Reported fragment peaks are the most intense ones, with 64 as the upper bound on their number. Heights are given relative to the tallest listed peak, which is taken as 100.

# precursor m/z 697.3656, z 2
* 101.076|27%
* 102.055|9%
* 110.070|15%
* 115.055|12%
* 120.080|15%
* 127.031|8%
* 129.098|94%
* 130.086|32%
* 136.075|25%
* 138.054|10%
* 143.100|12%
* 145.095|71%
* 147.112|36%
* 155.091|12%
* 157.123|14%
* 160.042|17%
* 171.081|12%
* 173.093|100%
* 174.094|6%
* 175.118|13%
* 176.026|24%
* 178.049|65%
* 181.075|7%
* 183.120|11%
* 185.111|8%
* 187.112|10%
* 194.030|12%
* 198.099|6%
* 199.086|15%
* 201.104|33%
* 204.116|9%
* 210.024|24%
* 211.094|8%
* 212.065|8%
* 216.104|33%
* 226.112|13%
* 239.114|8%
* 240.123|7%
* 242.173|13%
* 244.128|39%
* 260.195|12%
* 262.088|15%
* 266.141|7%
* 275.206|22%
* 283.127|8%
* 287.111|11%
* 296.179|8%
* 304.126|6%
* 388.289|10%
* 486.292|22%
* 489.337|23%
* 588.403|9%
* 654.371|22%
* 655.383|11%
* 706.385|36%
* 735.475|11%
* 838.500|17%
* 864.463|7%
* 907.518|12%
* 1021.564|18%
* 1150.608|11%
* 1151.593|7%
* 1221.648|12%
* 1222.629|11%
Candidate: TAAEND[Carbamidomethyl]FVTLKK - 90%
Modified residues: carbamidomethylation on D6
Formula: C61H100N16O21
Mass error: -5.9 ppm
Matched intensity: 36%
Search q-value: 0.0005
Organism: Homo sapiens
Precursor neutral mass: 1392.717 Da
Residues the ladder does not order: T1-A2
Annotation: imm(E) 102.055; imm(F) 120.080; y1-17 130.086; a2 145.095; y1 147.112; b2 173.093; b2 iso1 174.094; b3 244.128; y2 275.206; y3 388.289; y4 489.337; y5 588.403; y6 735.475; y7 907.518; y8 1021.564; y9 1150.608; y10 1221.648

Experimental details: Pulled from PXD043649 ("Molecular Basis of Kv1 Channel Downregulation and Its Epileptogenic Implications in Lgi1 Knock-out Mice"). Species: Mus musculus. The sample: extract: anti-Kv1.2 immunoprecipitate (CHAPS-solubilised). Enzyme: trypsin. The mass spectrometer used for acquisition was Q Exactive.